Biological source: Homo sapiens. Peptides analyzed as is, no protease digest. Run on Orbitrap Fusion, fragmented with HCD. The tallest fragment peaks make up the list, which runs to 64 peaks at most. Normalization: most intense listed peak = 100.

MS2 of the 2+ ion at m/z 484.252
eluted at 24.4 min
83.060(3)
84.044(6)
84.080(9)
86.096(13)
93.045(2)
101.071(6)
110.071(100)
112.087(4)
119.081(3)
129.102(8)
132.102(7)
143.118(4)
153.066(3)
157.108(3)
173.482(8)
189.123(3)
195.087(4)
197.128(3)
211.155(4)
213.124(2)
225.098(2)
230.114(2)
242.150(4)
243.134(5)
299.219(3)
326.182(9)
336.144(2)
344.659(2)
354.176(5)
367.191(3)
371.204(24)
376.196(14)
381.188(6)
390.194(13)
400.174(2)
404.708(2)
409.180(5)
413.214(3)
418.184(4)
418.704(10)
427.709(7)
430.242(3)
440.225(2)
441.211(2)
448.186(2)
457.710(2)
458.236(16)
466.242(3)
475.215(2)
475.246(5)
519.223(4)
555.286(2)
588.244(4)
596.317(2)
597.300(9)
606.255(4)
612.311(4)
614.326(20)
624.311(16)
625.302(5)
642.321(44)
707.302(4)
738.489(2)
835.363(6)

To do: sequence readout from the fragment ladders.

The precursor appears at m/z 484.252 with charge 2+; its neutral mass is 966.489 Da.

y ions, from the C-terminus, starting at water plus a proton (19.018):
y1 132.102: +113.084 = L/I
y2 189.123: +57.021 = G
y3 326.182: +137.059 = H
y4 413.214: +87.032 = S
y6 597.300: +184.086 = a gap that may be P + S (this step gives no order)
From: last y ion; to: whole peptide (MH+); difference: 370.20 = an open gap

Starting from a proton (1.007), the b series reads from the N-terminus:
b 371.204: +370.197 = an open gap
b 458.236: +87.032 = S
b 555.286: +97.050 = P
b 642.321: +87.035 = S
How far from the last b ion to MH+ minus water? 307.17 = an open gap

Result: [370.197 Da]SPSHGL, incomplete where a mass is shown. Leu and Ile weigh the same, so both are written L.

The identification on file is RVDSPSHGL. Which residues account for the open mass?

The gap of 370.197 is RVD, calculated 370.196.
Its calculated mass is 966.488 Da, and the precursor gives 966.489.

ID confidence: high
Peaks accounted for:
86.10  imm L/I
110.07  imm H
112.09  imm R-NH3
132.10  y1
189.12  y2
195.09  internal HG
225.10  internal SH
326.18  y3
354.18  b3-NH3
371.20  b3
381.19  b7-H2O 2+
390.19  b7 2+
409.18  internal SPSH
413.21  y4
418.70  b8 2+
430.24  a4
440.23  b4-H2O
441.21  b4-NH3
458.24  b4
475.25  precursor-H2O 2+
555.29  b5
597.30  y6
614.33  a6
624.31  b6-H2O
642.32  b6